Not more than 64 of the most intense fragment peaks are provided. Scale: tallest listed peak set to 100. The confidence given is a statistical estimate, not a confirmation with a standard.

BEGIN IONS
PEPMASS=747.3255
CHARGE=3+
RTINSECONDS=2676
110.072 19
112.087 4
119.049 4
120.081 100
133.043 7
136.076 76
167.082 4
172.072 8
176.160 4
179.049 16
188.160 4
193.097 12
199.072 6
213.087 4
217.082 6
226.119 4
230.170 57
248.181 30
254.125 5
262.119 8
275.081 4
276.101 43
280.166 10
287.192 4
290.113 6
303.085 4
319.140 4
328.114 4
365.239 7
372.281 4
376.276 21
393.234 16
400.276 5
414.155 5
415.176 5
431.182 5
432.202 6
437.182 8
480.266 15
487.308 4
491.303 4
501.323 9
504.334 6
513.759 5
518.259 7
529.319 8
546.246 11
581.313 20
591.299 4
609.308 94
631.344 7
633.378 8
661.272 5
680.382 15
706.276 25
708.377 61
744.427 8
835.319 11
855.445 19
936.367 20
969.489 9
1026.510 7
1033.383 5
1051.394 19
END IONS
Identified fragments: 179.049 -> y1, 276.101 -> y2, 432.202 -> y3, 546.246 -> y4, 706.276 -> y5, 835.319 -> y6, 936.367 -> y7, 1051.394 -> y8, 393.234 -> b1, 480.266 -> b2, 609.308 -> b3, 708.377 -> b4, 855.445 -> b5, 969.489 -> b6, 1026.510 -> b7, 415.176 -> y3-NH3, 1033.383 -> y8-H2O, 591.299 -> b3-H2O, 365.239 -> a1, 581.313 -> a3, 680.382 -> a4, 172.072 -> int. NG, 199.072 -> int. SE-H2O, 217.082 -> int. SE, 262.119 -> int. FN, 275.081 -> int. C(+57.02)N, 319.140 -> int. FNG, 431.182 -> int. C(+57.02)NR, 112.087 -> Imm-R-NH3, 120.081 -> Imm-F, 133.043 -> Imm-C(cam), 136.076 -> Imm-Y, 230.170 -> tag ion
Assignment: (+229.16)-YSEVFNGYDTEC(+57.02)NRPC(+57.02), probability 0.99
Modified residues: a TMT 6/10/11-plex tag on the N-terminus, carbamidomethylation on C12 and carbamidomethylation on C16 | Bonds covered: 15 of 15 | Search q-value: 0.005 | Source protein: non-specific serine/threonine protein kinase (PF3D7_1108400, Q8IIR9) | Location: 54-69 | Taxon: Plasmodium falciparum | Specificity: one end was not made by the enzyme | Order not shown by the fragments: none

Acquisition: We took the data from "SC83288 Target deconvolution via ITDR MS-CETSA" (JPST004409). Organism(s): Plasmodium falciparum. The sample: run type: fraction series; material: live cells; treatment: SC83288 dose series and vehicle (DMSO); thermal challenge temperature: 37 °C; TMT channels: 10-point SC83288 concentration range and DMSO; fraction: 8. Digest: trypsin. Spectra were acquired by HCD fragmentation; the instrument was Q Exactive.